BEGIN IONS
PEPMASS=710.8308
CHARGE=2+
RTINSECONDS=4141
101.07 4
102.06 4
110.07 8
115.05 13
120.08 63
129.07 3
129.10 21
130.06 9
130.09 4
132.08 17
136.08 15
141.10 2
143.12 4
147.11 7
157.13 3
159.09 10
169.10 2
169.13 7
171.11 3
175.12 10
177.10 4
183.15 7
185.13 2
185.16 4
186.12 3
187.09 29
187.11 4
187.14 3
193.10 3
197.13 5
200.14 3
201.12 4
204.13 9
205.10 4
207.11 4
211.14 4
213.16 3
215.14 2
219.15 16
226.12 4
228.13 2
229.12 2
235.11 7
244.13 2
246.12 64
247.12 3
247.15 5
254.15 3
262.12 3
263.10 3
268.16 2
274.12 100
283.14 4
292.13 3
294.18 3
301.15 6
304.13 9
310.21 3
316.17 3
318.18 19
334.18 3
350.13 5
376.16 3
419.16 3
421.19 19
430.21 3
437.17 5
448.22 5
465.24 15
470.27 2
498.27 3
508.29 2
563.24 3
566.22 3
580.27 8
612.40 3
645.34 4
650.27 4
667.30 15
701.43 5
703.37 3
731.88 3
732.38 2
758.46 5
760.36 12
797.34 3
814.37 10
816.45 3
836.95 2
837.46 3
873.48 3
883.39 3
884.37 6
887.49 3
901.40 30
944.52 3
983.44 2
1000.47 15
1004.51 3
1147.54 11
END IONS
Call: SWFVSFSDFNGK
Certainty: 99%
Mods: none | Chemical formula: C68H89N15O19 | Theoretical neutral mass: 1419.6459 Da | Matched intensity: 60% | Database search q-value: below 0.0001 | Source protein: Solute carrier protein 4 family (ptSLC4-1, L8B0B5) | Protein positions: 333-344 | Protein's organism: Phaeodactylum tricornutum | Stretches of unproven order: S1-W2
Assignments: [(147.11, "y1"), (204.13, "y2"), (318.18, "y3"), (465.24, "y4"), (580.27, "y5"), (667.30, "y6"), (814.37, "y7"), (901.40, "y8"), (1000.47, "y9"), (1147.54, "y10"), (274.12, "b2"), (421.19, "b3"), (129.10, "y1-H2O"), (130.09, "y1-NH3"), (186.12, "y2-H2O"), (187.11, "y2-NH3"), (301.15, "y3-NH3"), (448.22, "y4-NH3"), (563.24, "y5-NH3"), (650.27, "y6-NH3"), (797.34, "y7-NH3"), (883.39, "y8-H2O"), (884.37, "y8-NH3"), (983.44, "y9-NH3"), (246.12, "a2"), (207.11, "internal SF-CO"), (235.11, "internal SF"), (262.12, "internal FN"), (263.10, "internal DF"), (350.13, "internal FSD"), (437.17, "internal SFSD"), (120.08, "immonium F"), (159.09, "immonium W")]

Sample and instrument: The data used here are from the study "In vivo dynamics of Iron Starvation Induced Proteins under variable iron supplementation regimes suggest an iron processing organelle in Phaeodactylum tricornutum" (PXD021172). Sampled organism(s): Phaeodactylum tricornutum. The proteins were cleaved with trypsin. Mass spectrometer used: Q Exactive Plus.